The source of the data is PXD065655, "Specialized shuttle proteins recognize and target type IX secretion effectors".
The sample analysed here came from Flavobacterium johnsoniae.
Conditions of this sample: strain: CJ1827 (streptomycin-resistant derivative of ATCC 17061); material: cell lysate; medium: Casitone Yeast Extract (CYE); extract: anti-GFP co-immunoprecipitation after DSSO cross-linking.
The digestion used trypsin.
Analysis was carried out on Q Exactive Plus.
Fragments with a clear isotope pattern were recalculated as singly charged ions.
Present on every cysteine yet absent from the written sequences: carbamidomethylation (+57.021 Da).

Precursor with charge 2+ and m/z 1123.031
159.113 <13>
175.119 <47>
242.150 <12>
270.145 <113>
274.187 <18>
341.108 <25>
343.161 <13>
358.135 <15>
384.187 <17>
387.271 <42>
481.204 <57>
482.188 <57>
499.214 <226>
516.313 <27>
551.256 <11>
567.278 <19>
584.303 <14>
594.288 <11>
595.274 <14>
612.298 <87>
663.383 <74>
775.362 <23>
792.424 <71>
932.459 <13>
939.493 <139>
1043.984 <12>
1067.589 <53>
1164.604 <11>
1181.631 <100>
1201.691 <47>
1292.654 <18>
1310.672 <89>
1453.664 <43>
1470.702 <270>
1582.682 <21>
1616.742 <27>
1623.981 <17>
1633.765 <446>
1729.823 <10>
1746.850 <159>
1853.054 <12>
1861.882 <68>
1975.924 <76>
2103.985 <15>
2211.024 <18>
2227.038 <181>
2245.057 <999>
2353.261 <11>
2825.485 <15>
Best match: [Formyl]-IQNDIYCENKFEFELVR (0.60); something else (0.40)
Peak labels: {"y1 +R": 175.12, "y2 +V": 274.19, "y3 +L": 387.27, "y4 +E": 516.31, "y5 +F": 663.38, "y6 +E": 792.42, "y7 +F": 939.49, "y8 +K": 1067.59, "y9 +N": 1181.63, "y10 +E": 1310.67, "y11 +C": 1470.70, "y12 +Y": 1633.77, "y13 +I": 1746.85, "y14 +D": 1861.88, "y15 +N": 1975.92, "y16 +Q": 2103.99, "b2 +[Formyl]-IQ": 270.15, "b3 +N": 384.19, "b4 +D": 499.21, "b5 +I": 612.30, "b6 +Y": 775.36, "b12": 1582.68, "y9-NH3": 1164.60, "y10-H2O": 1292.65, "y12-NH3": 1616.74, "y13-NH3": 1729.82, "y16-NH3 2+": 1043.98, "b4-H2O": 481.20, "b4-NH3": 482.19, "b5-H2O": 594.29, "b5-NH3": 595.27, "a2": 242.15, "a5": 584.30, "prec": 2245.06, "int(NDI)": 343.16, "int(QND)": 358.14}